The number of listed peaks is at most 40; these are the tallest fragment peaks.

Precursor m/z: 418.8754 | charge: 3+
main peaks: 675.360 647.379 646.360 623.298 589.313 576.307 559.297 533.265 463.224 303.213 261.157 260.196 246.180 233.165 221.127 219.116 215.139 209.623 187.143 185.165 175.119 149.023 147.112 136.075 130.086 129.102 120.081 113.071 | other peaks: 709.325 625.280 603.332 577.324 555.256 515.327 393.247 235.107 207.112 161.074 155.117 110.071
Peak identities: 175.119 is y1+ +R; 303.213 is y2+ +K; 209.623 is y3++ +D; 533.265 is y4+ +D; 219.116 is a2+; 120.081 is immonium F
Peptide matches:
#1 M[Oxidation]VNFTIDDKR	99%
Precursor error: -2.4 ppm | Bonds covered: 4 of 9 | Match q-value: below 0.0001 | Measured neutral mass: 1253.604 Da

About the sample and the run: The origin of the sample is Nasonia vitripennis. Peptides were produced with trypsin as the protease. The instrument was Q Exactive HF.